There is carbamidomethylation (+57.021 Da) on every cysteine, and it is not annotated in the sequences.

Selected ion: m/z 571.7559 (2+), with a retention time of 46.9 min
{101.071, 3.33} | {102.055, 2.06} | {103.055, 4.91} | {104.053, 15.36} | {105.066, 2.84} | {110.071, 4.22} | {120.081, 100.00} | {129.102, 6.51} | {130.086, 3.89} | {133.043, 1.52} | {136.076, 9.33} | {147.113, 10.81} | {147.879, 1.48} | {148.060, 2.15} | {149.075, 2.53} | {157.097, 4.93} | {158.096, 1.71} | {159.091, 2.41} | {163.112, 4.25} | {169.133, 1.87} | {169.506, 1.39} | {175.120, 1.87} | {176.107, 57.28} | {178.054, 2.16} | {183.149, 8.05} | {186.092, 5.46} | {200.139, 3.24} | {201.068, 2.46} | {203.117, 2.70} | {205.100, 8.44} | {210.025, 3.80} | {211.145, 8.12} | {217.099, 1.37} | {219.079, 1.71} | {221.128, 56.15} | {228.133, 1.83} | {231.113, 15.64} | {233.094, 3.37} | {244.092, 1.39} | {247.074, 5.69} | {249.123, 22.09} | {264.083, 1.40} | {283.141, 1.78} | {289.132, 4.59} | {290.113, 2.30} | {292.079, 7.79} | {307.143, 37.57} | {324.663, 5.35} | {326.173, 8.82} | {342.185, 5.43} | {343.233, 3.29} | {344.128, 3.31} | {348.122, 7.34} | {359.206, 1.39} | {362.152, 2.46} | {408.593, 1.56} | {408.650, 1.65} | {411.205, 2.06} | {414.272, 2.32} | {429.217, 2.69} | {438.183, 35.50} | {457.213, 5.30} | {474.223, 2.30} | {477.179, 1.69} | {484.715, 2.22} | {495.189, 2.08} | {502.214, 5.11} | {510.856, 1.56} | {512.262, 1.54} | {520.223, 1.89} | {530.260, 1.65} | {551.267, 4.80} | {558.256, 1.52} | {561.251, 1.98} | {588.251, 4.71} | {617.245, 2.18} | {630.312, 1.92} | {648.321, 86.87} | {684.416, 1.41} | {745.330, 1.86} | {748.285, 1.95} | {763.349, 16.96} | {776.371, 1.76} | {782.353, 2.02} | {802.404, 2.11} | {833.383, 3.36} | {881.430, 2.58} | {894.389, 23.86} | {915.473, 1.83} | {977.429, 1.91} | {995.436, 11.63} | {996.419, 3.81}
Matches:
- FTMDPIMCK | 0.99
Modifications: only the fixed ones
Calculated mass: 1141.4970 Da
Error: +0.2 ppm
Explained intensity: 74%
Backbone bonds with an ion: 8 of 8
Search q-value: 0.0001
Stretches of unproven order: none
Peaks accounted for: 104.053 -> immonium M, 120.081 -> immonium F, 129.102 -> y1-H2O+, 130.086 -> y1-NH3+, 133.043 -> immonium C(cam), 147.113 -> y1+, 183.149 -> int PI-CO, 205.100 -> int TM-CO, 211.145 -> int PI, 219.079 -> int MD-CO, 221.128 -> a2+, 231.113 -> b2-H2O+, 233.094 -> int TM, 247.074 -> int MD, 249.123 -> b2+, 264.083 -> int MC-CO, 289.132 -> y2-H2O+, 292.079 -> int MC, 307.143 -> y2+, 324.663 -> y5++, 326.173 -> int DPI, 342.185 -> int PIM, 344.128 -> int MDP, 348.122 -> int TMD, 362.152 -> b3-H2O+, 438.183 -> y3+, 457.213 -> int MDPI, 477.179 -> b4-H2O+, 495.189 -> b4+, 502.214 -> int PIMC, 551.267 -> y4+, 648.321 -> y5+, 745.330 -> y6-H2O+, 763.349 -> y6+, 894.389 -> y7+, 977.429 -> y8-H2O+, 995.436 -> y8+

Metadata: Enzymatic digestion was performed using trypsin. Recorded with HCD fragmentation (instrument: Q Exactive).